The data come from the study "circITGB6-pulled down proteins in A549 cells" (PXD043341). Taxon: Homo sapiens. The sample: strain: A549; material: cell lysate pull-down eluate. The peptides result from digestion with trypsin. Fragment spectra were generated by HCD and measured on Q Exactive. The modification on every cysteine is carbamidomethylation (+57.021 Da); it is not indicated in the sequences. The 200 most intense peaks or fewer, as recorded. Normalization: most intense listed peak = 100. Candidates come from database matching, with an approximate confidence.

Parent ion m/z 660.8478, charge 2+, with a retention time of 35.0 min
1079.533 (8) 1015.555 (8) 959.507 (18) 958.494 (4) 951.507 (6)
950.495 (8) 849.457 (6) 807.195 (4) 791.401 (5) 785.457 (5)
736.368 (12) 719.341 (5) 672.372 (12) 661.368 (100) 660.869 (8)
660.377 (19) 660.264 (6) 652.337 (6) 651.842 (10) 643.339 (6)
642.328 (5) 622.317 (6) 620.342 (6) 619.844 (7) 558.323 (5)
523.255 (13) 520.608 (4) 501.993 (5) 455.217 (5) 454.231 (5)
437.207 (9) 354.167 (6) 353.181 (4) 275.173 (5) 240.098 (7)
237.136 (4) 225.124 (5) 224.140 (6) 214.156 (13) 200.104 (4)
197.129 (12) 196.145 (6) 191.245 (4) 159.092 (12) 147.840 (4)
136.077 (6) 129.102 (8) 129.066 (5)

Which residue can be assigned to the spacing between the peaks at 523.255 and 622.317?
The gap comes to 99.062. The residue that fits is valine (V), residue mass 99.068.

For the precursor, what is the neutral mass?
Subtract 1.00728 from the m/z and multiply the result by 2: 1319.681 Da.

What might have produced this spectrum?
QLETINVTM(ox)AGK (confidence 99%)

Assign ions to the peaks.
a2+ 214.156, y5+ 523.255, y7+ 736.368, y7-CH4SO+ 672.372, precursor-H2O++ 651.842, y9+ 950.495, y1-H2O+ 129.102, y10+ 1079.533, y8+ 849.457, b2-H2O+ 224.140, y6+ 622.317, b3-NH3+ 354.167, y9+ isotope 951.507, b2-NH3+ 225.124, b4-NH3+ 455.217, y6-CH4SO+ 558.323, y8-CH4SO+ 785.457, y7-NH3+ 719.341, internal AG 129.066, y3+ 275.173, b4-H2O+ 454.231, b3-H2O+ 353.181

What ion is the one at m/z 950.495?
For m/z 950.495, the assignment is y9+: the last 9 residues (TINVTMAGK), charge 1+.

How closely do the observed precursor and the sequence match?
Computed m/z 660.8450, giving +4.2 ppm error.

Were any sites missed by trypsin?
None were missed.

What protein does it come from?
ATP-dependent DNA helicase Q1 (RECQL, P46063), residues 96 to 107.